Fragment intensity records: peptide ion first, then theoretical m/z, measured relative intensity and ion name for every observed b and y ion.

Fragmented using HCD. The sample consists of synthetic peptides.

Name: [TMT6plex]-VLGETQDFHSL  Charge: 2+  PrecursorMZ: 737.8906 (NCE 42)
110.071 / 100 = immonium H
219.134 / 2 = y(2)+
329.239 / 31 = b(1)+
356.193 / 7 = y(3)+
442.323 / 18 = b(2)+
499.344 / 11 = b(3)+
628.387 / 23 = b(4)+
729.434 / 8 = b(5)+
857.493 / 4 = b(6)+
972.520 / 32 = b(7)+
1119.588 / 3 = b(8)+

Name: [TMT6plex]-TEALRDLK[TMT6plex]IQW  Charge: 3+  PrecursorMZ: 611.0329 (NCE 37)
205.097 / 37 = y(1)+
331.218 / 21 = b(1)+
333.156 / 21 = y(2)+
400.745 / 16 = b(5)++
458.258 / 68 = b(6)++
460.260 / 58 = b(2)+
531.298 / 100 = b(3)+
644.382 / 47 = b(4)+
650.901 / 16 = y(8)++
686.419 / 63 = y(9)++
749.971 / 26 = b(9)++
750.940 / 42 = y(10)++
800.483 / 21 = b(5)+
803.498 / 26 = y(4)+
915.510 / 16 = b(6)+
916.582 / 37 = y(5)+
1028.594 / 16 = b(7)+
1031.609 / 32 = y(6)+

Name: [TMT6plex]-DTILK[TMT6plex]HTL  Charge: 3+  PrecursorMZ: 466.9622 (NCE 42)
132.102 / 11 = y(1)+
233.150 / 11 = y(2)+
345.197 / 23 = b(1)+
370.208 / 4 = y(3)+
446.245 / 56 = b(2)+
515.339 / 100 = b(5)++
559.329 / 50 = b(3)+
583.869 / 4 = b(6)++
672.413 / 26 = b(4)+
727.466 / 3 = y(4)+

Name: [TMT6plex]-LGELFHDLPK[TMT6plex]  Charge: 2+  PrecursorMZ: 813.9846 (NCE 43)
343.254 / 19 = b(1)+
376.276 / 36 = y(1)+
400.276 / 17 = b(2)+
419.753 / 2 = y(5)++
463.768 / 2 = b(6)++
473.328 / 100 = y(2)+
521.282 / 5 = b(7)++
529.318 / 85 = b(3)+
586.413 / 27 = y(3)+
642.402 / 42 = b(4)+
701.440 / 11 = y(4)+
789.471 / 28 = b(5)+
838.498 / 7 = y(5)+
926.530 / 6 = b(6)+
985.567 / 3 = y(6)+
1041.557 / 39 = b(7)+
1098.651 / 1 = y(7)+
1154.641 / 4 = b(8)+
1284.715 / 1 = y(9)+

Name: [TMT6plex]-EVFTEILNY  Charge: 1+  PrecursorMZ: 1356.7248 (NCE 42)
359.213 / 100 = b(1)+
458.281 / 58 = b(2)+
605.350 / 46 = b(3)+
706.397 / 32 = b(4)+
835.440 / 32 = b(5)+
948.524 / 3 = b(6)+

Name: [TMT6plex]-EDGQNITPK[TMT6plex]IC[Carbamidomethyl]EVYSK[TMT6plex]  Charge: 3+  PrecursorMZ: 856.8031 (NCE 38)
359.213 / 54 = b(1)+
376.276 / 100 = y(1)+
463.308 / 49 = y(2)+
474.240 / 98 = b(2)+
531.261 / 14 = b(3)+
626.371 / 54 = y(3)+
659.320 / 33 = b(4)+
721.406 / 41 = b(9)++
725.440 / 25 = y(4)+
742.931 / 3 = y(8)++
773.363 / 82 = b(5)+
777.948 / 13 = b(10)++
791.457 / 76 = y(9)++
841.981 / 16 = y(10)++
854.482 / 17 = y(5)+
857.964 / 16 = b(11)++
886.447 / 38 = b(6)+
898.523 / 3 = y(11)++
922.485 / 17 = b(12)++
955.545 / 7 = y(12)++
972.019 / 9 = b(13)++
987.494 / 34 = b(7)+
1014.513 / 28 = y(6)+
1048.085 / 7 = y(14)++
1053.551 / 3 = b(14)++
1097.067 / 4 = b(15)++
1127.597 / 16 = y(7)+
1581.907 / 5 = y(9)+

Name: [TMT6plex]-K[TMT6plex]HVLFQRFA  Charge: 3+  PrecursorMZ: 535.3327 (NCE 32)
237.123 / 15 = y(2)+
294.218 / 48 = b(1)++
362.747 / 97 = b(2)++
393.224 / 5 = y(3)+
412.281 / 100 = b(3)++
468.823 / 68 = b(4)++
509.285 / 10 = y(8)++
542.358 / 48 = b(5)++
587.428 / 19 = b(1)+
606.387 / 25 = b(6)++
668.352 / 28 = y(5)+
781.436 / 62 = y(6)+
880.504 / 28 = y(7)+
1017.563 / 21 = y(8)+

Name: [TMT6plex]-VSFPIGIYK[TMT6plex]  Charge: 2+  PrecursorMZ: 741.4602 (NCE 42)
329.239 / 70 = b(1)+
376.276 / 48 = y(1)+
416.271 / 100 = b(2)+
539.339 / 52 = y(2)+
563.339 / 48 = b(3)+
652.423 / 10 = y(3)+
660.392 / 7 = b(4)+
709.445 / 34 = y(4)+
773.476 / 7 = b(5)+
822.529 / 7 = y(5)+
830.497 / 14 = b(6)+
919.581 / 33 = y(6)+
943.581 / 5 = b(7)+
1066.650 / 4 = y(7)+
1106.645 / 1 = b(8)+
1153.682 / 6 = y(8)+

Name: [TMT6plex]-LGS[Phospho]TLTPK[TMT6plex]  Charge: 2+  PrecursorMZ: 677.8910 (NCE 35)
343.254 / 26 = b(1)+
376.276 / 11 = y(1)+
400.276 / 15 = b(2)+
473.328 / 100 = y(2)+
574.376 / 22 = y(3)+
687.460 / 9 = y(4)+
781.406 / 2 = b(5)+
788.508 / 15 = y(5)+
882.453 / 1 = b(6)+

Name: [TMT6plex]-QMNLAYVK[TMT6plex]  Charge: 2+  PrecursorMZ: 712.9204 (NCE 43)
358.229 / 100 = b(1)+
376.276 / 41 = y(1)+
475.344 / 16 = y(2)+
489.269 / 41 = b(2)+
603.312 / 83 = b(3)+
638.407 / 12 = y(3)+
709.445 / 7 = y(4)+
716.396 / 30 = b(4)+
787.433 / 21 = b(5)+
822.529 / 2 = y(5)+
950.497 / 5 = b(6)+

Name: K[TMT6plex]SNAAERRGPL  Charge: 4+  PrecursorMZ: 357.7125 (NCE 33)
229.155 / 5 = y(2)+
243.145 / 9 = y(6)+++
299.693 / 40 = y(5)++
364.214 / 23 = y(6)++
399.733 / 62 = y(7)++
435.251 / 100 = y(8)++
442.277 / 6 = y(4)+
445.297 / 24 = b(2)+
492.273 / 63 = y(9)++
535.789 / 15 = y(10)++
559.340 / 7 = b(3)+

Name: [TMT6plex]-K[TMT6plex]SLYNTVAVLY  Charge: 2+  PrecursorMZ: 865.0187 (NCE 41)
182.081 / 3 = y(1)+
295.165 / 4 = y(2)+
532.829 / 75 = b(5)++
583.353 / 100 = b(6)++
587.428 / 7 = b(1)+
632.887 / 32 = b(7)++
668.405 / 23 = b(8)++
674.460 / 5 = b(2)+
787.544 / 6 = b(3)+
950.608 / 5 = b(4)+
1064.651 / 12 = b(5)+
1165.698 / 8 = b(6)+
1264.767 / 3 = b(7)+
1335.804 / 3 = b(8)+